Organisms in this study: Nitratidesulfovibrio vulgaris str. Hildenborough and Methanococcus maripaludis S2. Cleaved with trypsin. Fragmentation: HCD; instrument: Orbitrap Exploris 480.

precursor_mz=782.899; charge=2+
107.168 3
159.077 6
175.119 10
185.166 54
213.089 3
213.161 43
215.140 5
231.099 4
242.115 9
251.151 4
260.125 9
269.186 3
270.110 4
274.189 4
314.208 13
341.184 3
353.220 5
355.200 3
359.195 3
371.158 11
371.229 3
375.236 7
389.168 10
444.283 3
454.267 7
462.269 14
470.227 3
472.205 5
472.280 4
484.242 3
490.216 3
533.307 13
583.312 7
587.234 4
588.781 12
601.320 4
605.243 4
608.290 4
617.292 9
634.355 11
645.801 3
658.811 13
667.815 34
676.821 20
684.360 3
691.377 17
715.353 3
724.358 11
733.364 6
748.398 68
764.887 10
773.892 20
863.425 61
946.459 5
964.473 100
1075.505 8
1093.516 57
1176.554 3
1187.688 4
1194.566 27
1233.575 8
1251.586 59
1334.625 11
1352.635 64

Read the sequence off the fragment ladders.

Neutral mass 1563.783 Da (precursor m/z 782.899, 2+).

The y-ion series, read from the C-terminus, with a start of 19.018 (water plus a proton):
y1 175.119: +156.101 = R
y2 274.189: +99.070 = V
y3 375.236: +101.047 = T
y4 462.269: +87.033 = S
y5 533.307: +71.038 = A
y6 634.355: +101.048 = T
y7 691.377: +57.022 = G
y8 748.398: +57.021 = G
y9 863.425: +115.027 = D
y10 964.473: +101.048 = T
y11 1093.516: +129.043 = E
y12 1194.566: +101.050 = T
y13 1251.586: +57.020 = G
y14 1352.635: +101.049 = T
Taking the last y ion from MH+ leaves 212.16 = perhaps L/I + V (order unknown)

b-ion ladder, read starting at the N-terminus, from a single proton (1.007):
b2 213.161: +212.154 = perhaps L/I + V (order unknown)
b3 314.208: +101.047 = T
b4 371.229: +57.021 = G
b5 472.280: +101.051 = T
b6 601.320: +129.040 = E

Partial sequence: {212.154}TGTETDGGTASTVR.

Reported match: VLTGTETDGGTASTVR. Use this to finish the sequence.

VL weighs 212.152, for the gap of 212.154.
Total: 1563.774 Da calculated, 1563.783 Da from the precursor.

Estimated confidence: confident
Fragment assignments: 175.119 y1; 274.189 y2; 375.236 y3; 462.269 y4; 533.307 y5; 634.355 y6; 691.377 y7; 748.398 y8; 863.425 y9; 964.473 y10; 1093.516 y11; 1194.566 y12; 1251.586 y13; 1352.635 y14; 676.821 y14 2+; 733.364 y15 2+; 213.161 b2; 314.208 b3; 371.229 b4; 472.280 b5; 601.320 b6; 946.459 y10-H2O; 1075.505 y11-H2O; 1176.554 y12-H2O; 588.781 y12-H2O 2+; 1233.575 y13-H2O; 617.292 y13-H2O 2+; 1334.625 y14-H2O; 667.815 y14-H2O 2+; 724.358 y15-H2O 2+; 353.220 b4-H2O; 454.267 b5-H2O; 583.312 b6-H2O; 684.360 b7-H2O; 185.166 a2; 444.283 a5; 773.892 p-H2O 2+; 159.077 int(TG); 213.089 int(TE-H2O); 215.140 int(LT); 231.099 int(TE); 242.115 int(TGT-H2O); 260.125 int(TGT); 359.195 int(ASTV); 389.168 int(TGTE)